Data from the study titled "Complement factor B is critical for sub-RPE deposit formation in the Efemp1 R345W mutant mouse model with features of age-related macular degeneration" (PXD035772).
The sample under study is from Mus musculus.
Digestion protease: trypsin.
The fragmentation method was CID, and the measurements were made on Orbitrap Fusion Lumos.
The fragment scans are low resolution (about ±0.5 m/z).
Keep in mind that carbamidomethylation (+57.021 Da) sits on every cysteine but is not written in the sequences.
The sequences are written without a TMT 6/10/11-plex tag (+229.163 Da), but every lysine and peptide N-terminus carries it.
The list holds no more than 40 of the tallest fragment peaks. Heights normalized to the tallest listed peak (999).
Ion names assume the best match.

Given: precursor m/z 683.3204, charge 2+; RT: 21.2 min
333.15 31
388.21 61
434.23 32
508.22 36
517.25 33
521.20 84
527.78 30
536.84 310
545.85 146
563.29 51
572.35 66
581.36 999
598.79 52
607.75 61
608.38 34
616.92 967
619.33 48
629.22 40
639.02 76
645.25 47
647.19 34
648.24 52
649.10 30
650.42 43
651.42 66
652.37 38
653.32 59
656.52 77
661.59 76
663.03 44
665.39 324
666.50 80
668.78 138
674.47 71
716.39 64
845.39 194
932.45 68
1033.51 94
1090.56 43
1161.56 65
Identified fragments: y4 at 333.15; y5 +T at 434.23; y6 +S at 521.20; b5 at 645.25; b6 +A at 716.39; b7 +E at 845.39; b8 +S at 932.45; b9 +T at 1033.51; b10 +G at 1090.56; b11 +A at 1161.56; prec-H2O++ at 674.47
Assignment: AGEASAESTGAAD
P(correct): 90%
Alternative assignments: n/a
Calculated monoisotopic mass: 1364.6259 Da
Error: +0.3 ppm
Explained intensity: 16%
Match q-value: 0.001
From protein: Brain acid soluble protein 1 (Basp1, Q91XV3)
Protein positions: 124-136
Observed mass: 1364.626 Da
Cleavage: one end was not made by the enzyme
Order not fixed by the main ion series: A1-S5, A12-D13